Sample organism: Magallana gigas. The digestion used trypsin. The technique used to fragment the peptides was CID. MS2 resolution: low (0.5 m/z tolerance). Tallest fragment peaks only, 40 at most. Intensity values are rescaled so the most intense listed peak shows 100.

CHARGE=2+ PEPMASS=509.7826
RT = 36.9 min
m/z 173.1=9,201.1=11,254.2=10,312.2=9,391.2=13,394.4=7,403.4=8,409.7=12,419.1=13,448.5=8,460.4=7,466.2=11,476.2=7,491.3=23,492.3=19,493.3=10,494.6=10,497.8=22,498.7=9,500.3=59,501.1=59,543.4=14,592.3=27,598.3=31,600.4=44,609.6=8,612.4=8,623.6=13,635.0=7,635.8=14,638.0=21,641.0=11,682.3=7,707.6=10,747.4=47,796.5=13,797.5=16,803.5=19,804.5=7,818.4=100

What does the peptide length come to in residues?
The peptide is 10 residues long.

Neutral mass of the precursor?
1017.551 Da; that is (m/z − 1.00728) times 2.

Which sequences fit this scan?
{"VTAFGPGLEK": "99%"}

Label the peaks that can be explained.
173.1 is a2+; 201.1 is b2+; 254.2 is b3-H2O+; 391.2 is a4+; 409.7 is y8++; 460.4 is y9++; 476.2 is b5+; 500.3 is p-H2O++; 543.4 is y5+; 600.4 is y6+; 612.4 is b7-H2O+; 747.4 is y7+; 818.4 is y8+